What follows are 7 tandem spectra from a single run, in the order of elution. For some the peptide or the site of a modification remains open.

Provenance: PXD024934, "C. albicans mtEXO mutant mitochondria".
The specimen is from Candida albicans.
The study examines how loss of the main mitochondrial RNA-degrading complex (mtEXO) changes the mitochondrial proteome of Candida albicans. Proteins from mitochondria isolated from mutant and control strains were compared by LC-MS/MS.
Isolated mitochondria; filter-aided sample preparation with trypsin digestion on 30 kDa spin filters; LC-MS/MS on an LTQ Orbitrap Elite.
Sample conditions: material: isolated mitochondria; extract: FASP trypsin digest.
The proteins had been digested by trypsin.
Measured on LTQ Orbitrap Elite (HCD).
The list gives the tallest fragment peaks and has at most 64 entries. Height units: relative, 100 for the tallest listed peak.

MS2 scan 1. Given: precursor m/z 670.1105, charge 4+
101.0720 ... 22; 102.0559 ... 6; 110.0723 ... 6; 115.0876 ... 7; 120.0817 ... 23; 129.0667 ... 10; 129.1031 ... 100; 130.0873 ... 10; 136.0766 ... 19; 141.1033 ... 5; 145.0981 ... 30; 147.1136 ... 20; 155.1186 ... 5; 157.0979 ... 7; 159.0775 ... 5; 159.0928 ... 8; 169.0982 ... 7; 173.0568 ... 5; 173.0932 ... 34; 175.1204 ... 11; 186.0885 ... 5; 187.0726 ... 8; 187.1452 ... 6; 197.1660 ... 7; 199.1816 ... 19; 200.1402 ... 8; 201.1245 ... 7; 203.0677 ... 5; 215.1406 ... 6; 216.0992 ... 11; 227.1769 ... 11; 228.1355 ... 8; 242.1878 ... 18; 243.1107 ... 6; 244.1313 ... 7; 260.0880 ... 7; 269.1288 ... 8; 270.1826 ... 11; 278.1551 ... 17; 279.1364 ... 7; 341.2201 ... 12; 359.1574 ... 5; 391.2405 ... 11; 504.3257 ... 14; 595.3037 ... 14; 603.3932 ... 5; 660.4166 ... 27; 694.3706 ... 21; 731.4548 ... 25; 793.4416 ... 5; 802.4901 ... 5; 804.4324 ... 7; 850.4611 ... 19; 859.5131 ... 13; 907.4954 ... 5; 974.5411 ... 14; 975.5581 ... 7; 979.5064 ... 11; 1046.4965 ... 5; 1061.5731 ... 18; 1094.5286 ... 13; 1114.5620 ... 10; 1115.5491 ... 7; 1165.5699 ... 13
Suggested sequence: LKPAFGGTTTAGNASQISDGAAGVLLMK selected as M+1 (confidence 0.90)
Matched peaks: 147.1136 -> y1+; 278.1551 -> y2+; 391.2405 -> y3+; 504.3257 -> y4+; 603.3932 -> y5+; 660.4166 -> y6+; 731.4548 -> y7+; 802.4901 -> y8+; 859.5131 -> y9+; 1061.5731 -> y11+; 242.1878 -> b2+; 974.5411 -> b10+; 129.1031 -> y1-H2O+; 130.0873 -> y1-NH3+; 216.0992 -> int(GGT); 228.1355 -> int(AGV); 243.1107 -> int(AGN); 260.0880 -> int(SDG); 270.1826 -> int(GVL); 341.2201 -> int(AGVL); 101.0720 -> Imm-Q; 120.0817 -> Imm-F

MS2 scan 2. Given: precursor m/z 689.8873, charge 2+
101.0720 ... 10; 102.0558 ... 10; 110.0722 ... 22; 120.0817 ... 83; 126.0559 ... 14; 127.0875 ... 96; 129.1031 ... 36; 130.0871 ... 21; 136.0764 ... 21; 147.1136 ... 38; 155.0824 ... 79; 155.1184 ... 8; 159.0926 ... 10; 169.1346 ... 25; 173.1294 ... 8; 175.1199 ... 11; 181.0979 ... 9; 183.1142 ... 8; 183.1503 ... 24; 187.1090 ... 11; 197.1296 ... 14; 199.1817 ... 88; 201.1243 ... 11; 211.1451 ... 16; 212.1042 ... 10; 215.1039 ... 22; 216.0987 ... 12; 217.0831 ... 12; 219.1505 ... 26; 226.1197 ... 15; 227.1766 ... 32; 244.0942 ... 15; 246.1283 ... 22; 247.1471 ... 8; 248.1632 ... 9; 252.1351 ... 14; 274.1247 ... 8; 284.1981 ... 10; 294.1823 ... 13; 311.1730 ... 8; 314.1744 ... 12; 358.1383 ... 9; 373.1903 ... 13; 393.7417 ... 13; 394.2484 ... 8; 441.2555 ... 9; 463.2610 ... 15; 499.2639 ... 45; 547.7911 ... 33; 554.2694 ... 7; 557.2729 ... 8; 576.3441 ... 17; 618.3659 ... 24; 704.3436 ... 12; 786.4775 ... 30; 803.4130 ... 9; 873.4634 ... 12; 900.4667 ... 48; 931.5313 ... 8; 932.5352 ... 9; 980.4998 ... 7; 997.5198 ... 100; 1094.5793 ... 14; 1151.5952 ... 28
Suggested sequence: LLGPPPNTFFFK selected as M+1 (confidence 0.99)
Matched peaks: 147.1136 -> y1+; 294.1823 -> y2+; 441.2555 -> y3+; 803.4130 -> y6+; 900.4667 -> y7+; 997.5198 -> y8+; 499.2639 -> y8++; 1094.5793 -> y9+; 547.7911 -> y9++; 1151.5952 -> y10+; 227.1766 -> b2+; 284.1981 -> b3+; 129.1031 -> y1-H2O+; 130.0871 -> y1-NH3+; 980.4998 -> y8-NH3+; 199.1817 -> a2+; 127.0875 -> int(GP-CO); 155.0824 -> int(GP); 212.1042 -> int(PN); 216.0987 -> int(NT); 252.1351 -> int(GPP); 557.2729 -> int(PPNTF); 704.3436 -> int(PPNTFF); 120.0817 -> Imm-F

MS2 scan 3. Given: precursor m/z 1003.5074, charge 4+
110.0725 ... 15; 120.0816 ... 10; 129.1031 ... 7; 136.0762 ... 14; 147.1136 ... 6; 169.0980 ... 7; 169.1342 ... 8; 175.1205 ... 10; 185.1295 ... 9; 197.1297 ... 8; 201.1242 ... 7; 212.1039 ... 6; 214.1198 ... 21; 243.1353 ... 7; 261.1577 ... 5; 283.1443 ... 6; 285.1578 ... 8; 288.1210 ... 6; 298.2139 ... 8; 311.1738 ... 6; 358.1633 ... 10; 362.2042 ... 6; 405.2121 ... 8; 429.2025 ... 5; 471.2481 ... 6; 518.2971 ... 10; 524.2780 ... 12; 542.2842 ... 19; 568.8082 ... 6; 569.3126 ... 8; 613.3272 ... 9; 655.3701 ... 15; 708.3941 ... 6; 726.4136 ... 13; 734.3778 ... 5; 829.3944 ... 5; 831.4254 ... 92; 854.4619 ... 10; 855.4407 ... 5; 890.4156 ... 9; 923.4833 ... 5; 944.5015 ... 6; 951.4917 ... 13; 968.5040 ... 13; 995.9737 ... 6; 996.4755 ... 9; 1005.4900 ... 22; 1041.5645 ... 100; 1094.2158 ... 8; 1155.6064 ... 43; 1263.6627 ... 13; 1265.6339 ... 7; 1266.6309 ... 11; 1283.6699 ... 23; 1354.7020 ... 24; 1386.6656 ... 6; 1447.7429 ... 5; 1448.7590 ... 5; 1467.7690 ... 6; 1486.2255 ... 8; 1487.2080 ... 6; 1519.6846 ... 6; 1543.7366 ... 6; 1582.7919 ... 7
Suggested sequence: VNATDIN[Deamidated]PVITVENSHIQNC[Carbamidomethyl]IQFHPDIQTLYATGGK selected as M+2 (confidence 0.15) or VNATDINPVITVEN[Deamidated]SHIQNC[Carbamidomethyl]IQFHPDIQTLYATGGK selected as M+2 (confidence 0.15) or VNATDINPVITVENSHIQN[Deamidated]C[Carbamidomethyl]IQFHPDIQTLYATGGK selected as M+2 (confidence 0.10) or VNATDINPVITVENSHIQNC[Carbamidomethyl]IQFHPDIQTLYATGGK selected as M+3 (confidence 0.10)
The extra dalton could be deamidation or an isotope peak.
Matched peaks (top candidate): 147.1136 -> y1+; 261.1577 -> y3+; 362.2042 -> y4+; 1263.6627 -> y12+; 1486.2255 -> y26++; 1094.2158 -> y29+++; 214.1198 -> b2+; 285.1578 -> b3+; 129.1031 -> y1-H2O+; 110.0725 -> Imm-H; 120.0816 -> Imm-F; 136.0762 -> Imm-Y

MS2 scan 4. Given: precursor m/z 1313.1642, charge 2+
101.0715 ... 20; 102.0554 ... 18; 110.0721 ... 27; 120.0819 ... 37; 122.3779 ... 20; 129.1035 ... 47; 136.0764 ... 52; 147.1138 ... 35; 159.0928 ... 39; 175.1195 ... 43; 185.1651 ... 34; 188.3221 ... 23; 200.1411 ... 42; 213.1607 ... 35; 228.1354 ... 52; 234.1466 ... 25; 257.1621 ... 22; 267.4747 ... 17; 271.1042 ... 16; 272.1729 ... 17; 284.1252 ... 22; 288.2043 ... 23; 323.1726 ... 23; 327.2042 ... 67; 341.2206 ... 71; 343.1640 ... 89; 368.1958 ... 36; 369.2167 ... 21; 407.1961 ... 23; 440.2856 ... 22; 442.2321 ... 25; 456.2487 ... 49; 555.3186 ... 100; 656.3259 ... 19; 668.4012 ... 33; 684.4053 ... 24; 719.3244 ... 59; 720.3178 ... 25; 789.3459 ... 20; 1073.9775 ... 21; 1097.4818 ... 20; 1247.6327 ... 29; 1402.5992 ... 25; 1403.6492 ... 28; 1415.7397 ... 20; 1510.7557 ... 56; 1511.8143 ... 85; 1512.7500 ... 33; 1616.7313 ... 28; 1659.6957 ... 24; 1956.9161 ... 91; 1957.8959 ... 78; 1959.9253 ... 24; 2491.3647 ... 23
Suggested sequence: IVNIDIPGSVLTGTFYTNPASDDSK selected as M+1 (confidence 0.90)
Matched peaks: 147.1138 -> y1+; 234.1466 -> y2+; 719.3244 -> y7+; 1097.4818 -> y10+; 1402.5992 -> y13+; 1616.7313 -> y15+; 1956.9161 -> y19+; 213.1607 -> b2+; 327.2042 -> b3+; 440.2856 -> b4+; 555.3186 -> b5+; 668.4012 -> b6+; 129.1035 -> y1-H2O+; 185.1651 -> a2+; 343.1640 -> int(NID); 407.1961 -> int(TGTF); 442.2321 -> int(VNID); 456.2487 -> int(NIDI); 120.0819 -> Imm-F; 136.0764 -> Imm-Y

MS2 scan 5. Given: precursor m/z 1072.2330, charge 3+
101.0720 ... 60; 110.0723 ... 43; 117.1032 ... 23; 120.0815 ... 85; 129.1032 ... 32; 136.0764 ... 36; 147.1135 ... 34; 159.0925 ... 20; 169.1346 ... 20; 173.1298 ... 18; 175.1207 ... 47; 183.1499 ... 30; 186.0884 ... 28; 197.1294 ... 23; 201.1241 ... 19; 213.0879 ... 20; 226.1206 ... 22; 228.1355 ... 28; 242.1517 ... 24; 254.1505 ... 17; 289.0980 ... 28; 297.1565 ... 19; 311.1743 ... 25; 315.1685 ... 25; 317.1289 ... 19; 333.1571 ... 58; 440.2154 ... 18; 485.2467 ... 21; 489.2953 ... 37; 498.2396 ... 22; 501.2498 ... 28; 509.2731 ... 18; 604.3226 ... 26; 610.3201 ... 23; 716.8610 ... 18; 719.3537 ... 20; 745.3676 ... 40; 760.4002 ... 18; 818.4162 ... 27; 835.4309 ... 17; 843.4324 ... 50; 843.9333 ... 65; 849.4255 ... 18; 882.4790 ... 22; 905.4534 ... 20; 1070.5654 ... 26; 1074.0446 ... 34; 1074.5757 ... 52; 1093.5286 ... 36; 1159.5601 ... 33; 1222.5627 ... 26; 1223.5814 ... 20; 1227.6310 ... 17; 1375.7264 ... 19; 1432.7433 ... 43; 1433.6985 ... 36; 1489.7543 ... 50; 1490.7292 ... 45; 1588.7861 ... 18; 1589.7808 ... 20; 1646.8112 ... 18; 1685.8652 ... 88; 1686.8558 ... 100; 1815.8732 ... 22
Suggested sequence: FGQLNSIIANAGVLEPVGPIESTSVDDWKR selected as M+2 (confidence 0.75) or FGQLNSIIAN[Deamidated]AGVLEPVGPIESTSVDDWKR selected as M+1 (confidence 0.15)
The extra dalton could be deamidation or an isotope peak.
Matched peaks (top candidate): 175.1207 -> y1+; 489.2953 -> y3+; 604.3226 -> y4+; 719.3537 -> y5+; 818.4162 -> y6+; 905.4534 -> y7+; 1093.5286 -> y9+; 1222.5627 -> y10+; 716.8610 -> y12++; 1489.7543 -> y13+; 745.3676 -> y13++; 1588.7861 -> y14+; 1685.8652 -> y15+; 843.4324 -> y15++; 333.1571 -> b3+; 760.4002 -> b7+; 1375.7264 -> y26-NH3++; 228.1355 -> int(AGV); 254.1505 -> int(PVG); 297.1565 -> int(LNS-H2O); 315.1685 -> int(LNS); 101.0720 -> Imm-Q; 120.0815 -> Imm-F; 159.0925 -> Imm-W; 843.9333 -> y15++ iso1; 1589.7808 -> y14+ iso1; 1686.8558 -> y15+ iso1

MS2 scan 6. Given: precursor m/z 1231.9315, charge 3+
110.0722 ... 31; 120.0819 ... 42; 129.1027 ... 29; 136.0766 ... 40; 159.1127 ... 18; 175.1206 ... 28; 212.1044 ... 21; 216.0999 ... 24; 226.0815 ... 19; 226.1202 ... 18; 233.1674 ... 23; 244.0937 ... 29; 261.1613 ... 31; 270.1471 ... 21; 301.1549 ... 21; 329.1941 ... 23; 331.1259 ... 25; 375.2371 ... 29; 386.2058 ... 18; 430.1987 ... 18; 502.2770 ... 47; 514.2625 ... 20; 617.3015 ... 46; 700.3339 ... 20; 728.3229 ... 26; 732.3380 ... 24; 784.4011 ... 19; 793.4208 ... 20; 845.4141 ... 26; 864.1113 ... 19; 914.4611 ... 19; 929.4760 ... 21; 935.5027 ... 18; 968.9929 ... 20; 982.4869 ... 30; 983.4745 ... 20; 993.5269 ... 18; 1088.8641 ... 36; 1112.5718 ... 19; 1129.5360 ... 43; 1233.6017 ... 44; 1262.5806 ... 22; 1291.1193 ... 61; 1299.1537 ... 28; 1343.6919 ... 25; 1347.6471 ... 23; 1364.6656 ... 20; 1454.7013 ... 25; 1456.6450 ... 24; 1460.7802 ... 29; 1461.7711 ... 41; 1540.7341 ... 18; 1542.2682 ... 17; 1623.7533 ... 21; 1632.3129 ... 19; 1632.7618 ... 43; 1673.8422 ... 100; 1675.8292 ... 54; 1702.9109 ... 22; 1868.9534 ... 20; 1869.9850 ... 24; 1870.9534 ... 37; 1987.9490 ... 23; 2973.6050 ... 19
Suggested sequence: VSNEPSGLTNLGNTC[Carbamidomethyl]YLNSSLQTIFHIDDVNNR selected as M+1 (confidence 0.90)
Matched peaks: 175.1206 -> y1+; 502.2770 -> y4+; 617.3015 -> y5+; 732.3380 -> y6+; 845.4141 -> y7+; 982.4869 -> y8+; 1129.5360 -> y9+; 1343.6919 -> y11+; 993.5269 -> y17++; 1262.5806 -> y21++; 1291.1193 -> y22++; 1347.6471 -> y23++; 1632.3129 -> y29++; 301.1549 -> b3+; 430.1987 -> b4+; 1112.5718 -> b11+; 1454.7013 -> y12-NH3+; 784.4011 -> y13-NH3++; 1623.7533 -> y29-NH3++; 159.1127 -> a2+; 331.1259 -> int(SNE); 386.2058 -> int(GLTN); 110.0722 -> Imm-H; 120.0819 -> Imm-F; 136.0766 -> Imm-Y

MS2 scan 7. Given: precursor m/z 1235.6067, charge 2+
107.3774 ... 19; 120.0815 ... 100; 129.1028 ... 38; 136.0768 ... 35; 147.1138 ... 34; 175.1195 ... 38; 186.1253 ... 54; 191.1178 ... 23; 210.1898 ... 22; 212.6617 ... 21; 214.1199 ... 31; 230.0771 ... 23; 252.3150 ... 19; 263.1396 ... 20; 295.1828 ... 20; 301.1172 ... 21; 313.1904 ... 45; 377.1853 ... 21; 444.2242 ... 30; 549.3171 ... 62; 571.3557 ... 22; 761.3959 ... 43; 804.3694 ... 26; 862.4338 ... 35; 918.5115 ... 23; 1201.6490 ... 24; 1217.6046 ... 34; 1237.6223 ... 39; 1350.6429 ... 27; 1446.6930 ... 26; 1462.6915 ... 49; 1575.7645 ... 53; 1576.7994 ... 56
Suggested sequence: AFNDADFLLNMQLNTPDNFLR selected as M+1 (confidence 0.90)
Matched peaks: 175.1195 -> y1+; 549.3171 -> y4+; 761.3959 -> y6+; 862.4338 -> y7+; 1217.6046 -> y10+; 1462.6915 -> y12+; 1575.7645 -> y13+; 191.1178 -> a2+; 120.0815 -> Imm-F